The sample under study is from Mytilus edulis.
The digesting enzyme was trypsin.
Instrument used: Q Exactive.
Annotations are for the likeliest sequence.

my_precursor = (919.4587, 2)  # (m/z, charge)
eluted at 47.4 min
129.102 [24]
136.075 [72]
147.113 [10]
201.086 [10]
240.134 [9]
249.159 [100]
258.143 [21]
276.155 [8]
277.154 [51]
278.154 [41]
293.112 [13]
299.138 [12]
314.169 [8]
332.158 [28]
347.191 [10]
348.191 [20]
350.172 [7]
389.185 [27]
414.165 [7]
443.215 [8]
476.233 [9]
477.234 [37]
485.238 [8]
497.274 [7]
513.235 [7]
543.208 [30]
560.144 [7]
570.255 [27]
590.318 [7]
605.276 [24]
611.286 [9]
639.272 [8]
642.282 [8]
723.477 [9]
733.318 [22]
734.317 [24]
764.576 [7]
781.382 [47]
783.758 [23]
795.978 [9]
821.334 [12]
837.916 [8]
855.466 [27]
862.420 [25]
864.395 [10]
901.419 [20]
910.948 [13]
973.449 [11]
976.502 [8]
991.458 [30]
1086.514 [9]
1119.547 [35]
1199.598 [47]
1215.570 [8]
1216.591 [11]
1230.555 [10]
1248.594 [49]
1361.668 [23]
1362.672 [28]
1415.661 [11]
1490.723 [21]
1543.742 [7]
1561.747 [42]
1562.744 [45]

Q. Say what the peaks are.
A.
| m/z | ion |
|---|---|
| 249.159 | a2 |
| 136.075 | Imm-Y |
| 277.154 | b2 |
| 1248.594 | y10 |
| 781.382 | y13^2+ |
| 1562.744 | b13 |
| 1561.747 | y13 |
| 477.234 | b4 |
| 1119.547 | y9 |
| 991.458 | y8 |
| 1362.672 | b11 |
| 862.420 | y7 |
| 129.102 | y1-H2O |
| 734.317 | y6 |
| 605.276 | y5 |
| 1361.668 | y11 |
| 1490.723 | y12 |
| 258.143 | y2-H2O |
| 348.191 | b3 |
| 910.948 | p-NH3^2+ |
| 1216.591 | b10-NH3 |
| 973.449 | y8-H2O |
| 201.086 | AE internal |
| 147.113 | y1 |
| 347.191 | y3 |
| 476.233 | y4 |
| 443.215 | AEIE internal |
| 276.155 | y2 |
| 976.502 | b8 |
| 837.916 | y14^2+ |
| 314.169 | IAE internal |
| 1543.742 | y13-H2O |
| 590.318 | b5 |

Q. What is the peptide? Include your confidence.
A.
  YIAEIEKEKEEEAEK, 99%

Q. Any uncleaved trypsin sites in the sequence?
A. The count is 2, after K7 and K9.

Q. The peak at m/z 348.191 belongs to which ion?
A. At m/z 348.191 the ion is b3, which denotes the first 3 residues (YIA), charge 1+.

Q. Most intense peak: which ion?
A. The ion a2 gives the peak at m/z 249.159; it corresponds to the first 2 residues (YI), charge 1+, minus CO.